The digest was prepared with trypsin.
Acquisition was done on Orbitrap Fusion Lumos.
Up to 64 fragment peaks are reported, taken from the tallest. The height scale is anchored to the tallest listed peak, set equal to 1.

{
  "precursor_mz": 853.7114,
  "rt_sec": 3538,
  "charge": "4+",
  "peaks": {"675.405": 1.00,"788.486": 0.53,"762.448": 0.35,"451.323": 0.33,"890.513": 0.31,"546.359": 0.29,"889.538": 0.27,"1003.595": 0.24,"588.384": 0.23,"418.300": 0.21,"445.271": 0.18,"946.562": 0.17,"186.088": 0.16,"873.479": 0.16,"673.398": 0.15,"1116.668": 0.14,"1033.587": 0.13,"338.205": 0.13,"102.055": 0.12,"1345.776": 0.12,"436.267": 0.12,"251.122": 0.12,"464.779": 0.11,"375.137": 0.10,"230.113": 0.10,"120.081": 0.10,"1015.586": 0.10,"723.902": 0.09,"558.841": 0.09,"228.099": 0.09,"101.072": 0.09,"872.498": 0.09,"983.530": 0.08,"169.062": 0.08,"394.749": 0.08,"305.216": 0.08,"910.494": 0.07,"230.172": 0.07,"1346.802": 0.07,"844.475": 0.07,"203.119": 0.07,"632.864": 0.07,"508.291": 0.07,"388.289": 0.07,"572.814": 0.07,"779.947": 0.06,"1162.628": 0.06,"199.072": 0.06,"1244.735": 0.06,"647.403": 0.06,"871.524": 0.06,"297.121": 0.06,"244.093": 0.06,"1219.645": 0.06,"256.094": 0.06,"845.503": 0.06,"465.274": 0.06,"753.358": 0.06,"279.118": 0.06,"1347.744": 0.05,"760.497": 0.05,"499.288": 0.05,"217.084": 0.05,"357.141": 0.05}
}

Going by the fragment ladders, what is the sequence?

Precursor record: m/z 853.7114 | charge 4+ | neutral mass 3410.816 Da.

y fragments, read from the C-terminus, starting with one water and one proton (19.018):
y1 451.323: +432.305 = K(+304.21)
y2 588.384: +137.061 = H
y4 762.448: +174.064 = perhaps S + S
y5 890.513: +128.065 = Q
y6 1003.595: +113.082 = L/I
y7 1116.668: +113.073 = L/I
y8 1244.735: +128.067 = Q
y9 1345.776: +101.041 = T
Last y ion to MH+: 2066.05 = unidentified residues

b ladder as read from the N-terminus, with a proton (1.007) as the base:
b1 418.300: +417.293 = L/I with the terminal +304.21
b2 546.359: +128.059 = Q
b3 675.405: +129.046 = E
b4 788.486: +113.081 = L/I
b5 889.538: +101.052 = T
b6 946.562: +57.024 = G
b7 1033.587: +87.025 = S
b8 1162.628: +129.041 = E
b9 1219.645: +57.017 = G

The complement of y 1345.776 lies 847.41 from b 1219.645: unidentified residues

So far the sequence reads (tmtpro)-LQELTGSEG[847.41 Da]TQLLQ[174.064 Da]HK(tmtpro), with masses in place of the unread parts. I and L are not distinguished.

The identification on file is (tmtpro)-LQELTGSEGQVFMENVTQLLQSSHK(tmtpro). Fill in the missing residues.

- QVFMENV: calculated 847.390, observed 847.41
- SS: calculated 174.064, observed 174.064
Whole peptide: calculated 3410.800 Da, measured 3410.816.

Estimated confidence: 0.99
What each peak is: 101.07 imm. Q; 102.06 imm. E; 120.08 imm. F; 186.09 int(GQ); 199.07 int(SE-H2O); 217.08 int(SE); 230.11 int(TQ); 244.09 int(EN); 251.12 int(FM-CO); 279.12 int(FM); 305.22 cleaved tag; 338.21 y3++; 375.14 int(MEN); 418.30 b1; 451.32 y1; 546.36 b2; 558.84 y7++; 588.38 y2; 647.40 a3; 673.40 y9++; 675.41 b3; 760.50 a4; 762.45 y4; 779.95 y11++; 788.49 b4; 844.48 y12++; 871.52 b5-H2O; 872.50 b5-NH3; 873.48 y5-NH3; 889.54 b5; 890.51 y5; 946.56 b6; 983.53 y14++; 1003.60 y6; 1015.59 b7-H2O; 1033.59 b7; 1116.67 y7; 1162.63 b8; 1219.65 b9; 1244.74 y8; 1345.78 y9